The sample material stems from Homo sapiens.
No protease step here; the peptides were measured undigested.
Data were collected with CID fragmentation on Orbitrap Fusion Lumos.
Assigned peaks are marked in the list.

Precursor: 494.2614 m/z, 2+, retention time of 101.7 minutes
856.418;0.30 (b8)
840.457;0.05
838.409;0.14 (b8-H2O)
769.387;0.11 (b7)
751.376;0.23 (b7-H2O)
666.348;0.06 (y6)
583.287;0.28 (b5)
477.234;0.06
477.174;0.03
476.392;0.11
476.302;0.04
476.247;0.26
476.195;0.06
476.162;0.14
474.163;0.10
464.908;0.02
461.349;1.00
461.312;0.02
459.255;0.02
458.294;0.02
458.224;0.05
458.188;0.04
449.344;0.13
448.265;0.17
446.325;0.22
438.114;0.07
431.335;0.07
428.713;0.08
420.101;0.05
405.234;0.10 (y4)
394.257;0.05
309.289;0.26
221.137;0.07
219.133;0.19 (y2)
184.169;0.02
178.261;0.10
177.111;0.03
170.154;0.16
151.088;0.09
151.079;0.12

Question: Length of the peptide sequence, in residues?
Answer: Number of residues: 9.

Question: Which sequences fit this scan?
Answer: {"(pyro)-QPINFSVSL": 0.98}

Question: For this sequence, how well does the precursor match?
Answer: The theoretical value, m/z 494.2609, yields a relative error of +1.0 ppm.

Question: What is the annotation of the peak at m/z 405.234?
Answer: The peak at m/z 405.234 comes from y4, that is, the last 4 residues (SVSL), charge 1+.

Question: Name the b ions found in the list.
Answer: b5, b7 and b8.